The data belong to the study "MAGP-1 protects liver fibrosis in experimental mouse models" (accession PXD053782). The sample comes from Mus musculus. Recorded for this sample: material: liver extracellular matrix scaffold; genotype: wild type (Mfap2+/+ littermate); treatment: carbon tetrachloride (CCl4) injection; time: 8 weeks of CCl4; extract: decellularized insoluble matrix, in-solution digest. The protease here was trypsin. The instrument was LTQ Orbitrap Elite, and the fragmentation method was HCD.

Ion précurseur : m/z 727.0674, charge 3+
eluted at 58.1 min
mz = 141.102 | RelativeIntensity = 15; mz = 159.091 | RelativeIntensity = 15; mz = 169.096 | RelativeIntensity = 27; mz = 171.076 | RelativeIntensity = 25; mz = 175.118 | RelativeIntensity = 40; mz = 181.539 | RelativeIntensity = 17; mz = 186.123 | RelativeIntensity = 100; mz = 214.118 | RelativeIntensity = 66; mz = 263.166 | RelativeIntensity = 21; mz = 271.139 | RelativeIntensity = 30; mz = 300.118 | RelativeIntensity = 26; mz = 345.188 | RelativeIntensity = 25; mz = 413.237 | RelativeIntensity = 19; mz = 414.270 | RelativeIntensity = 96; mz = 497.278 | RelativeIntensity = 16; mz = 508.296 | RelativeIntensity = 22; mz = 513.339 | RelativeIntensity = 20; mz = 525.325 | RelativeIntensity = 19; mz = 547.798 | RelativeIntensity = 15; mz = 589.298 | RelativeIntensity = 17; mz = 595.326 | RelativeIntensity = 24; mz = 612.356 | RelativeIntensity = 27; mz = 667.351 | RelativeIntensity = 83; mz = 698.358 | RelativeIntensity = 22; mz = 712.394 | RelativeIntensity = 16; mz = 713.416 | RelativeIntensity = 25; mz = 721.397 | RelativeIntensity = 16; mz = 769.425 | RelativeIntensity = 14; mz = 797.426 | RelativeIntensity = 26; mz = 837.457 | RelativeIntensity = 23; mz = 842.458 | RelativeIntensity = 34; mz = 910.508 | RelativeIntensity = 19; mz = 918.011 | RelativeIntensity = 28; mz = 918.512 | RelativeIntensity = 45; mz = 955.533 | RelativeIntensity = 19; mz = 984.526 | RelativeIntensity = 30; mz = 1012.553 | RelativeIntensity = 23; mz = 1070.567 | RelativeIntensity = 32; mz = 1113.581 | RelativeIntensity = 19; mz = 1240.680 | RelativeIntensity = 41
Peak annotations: 175.118 y1 +R, 525.325 y4 +PPR, 263.166 y4(2+), 612.356 y5 +S, 413.237 y7(2+) +NV, 918.011 y17(2+), 345.188 b3 +TSR, 698.358 b7, 797.426 b8 +V, 910.508 b9 +I, 508.296 y4-NH3, 595.326 y5-NH3, 171.076 b2-H2O, 497.278 b10-H2O(2+), 547.798 b11-H2O(2+), 769.425 a8, 721.397 precursor-NH3(3+), 918.512 y17(2+) isotope
Putative IDs:
* TSRPAQGVITTLENVSPPRR (90%)
Molecular formula: C92H159N31O30 | Bond coverage: 8 of 19 | Protein match: Fibronectin (Fn1, P11276) | Protein positions: 1890-1909 | Organism: Mus musculus | Measured neutral mass: 2178.180 Da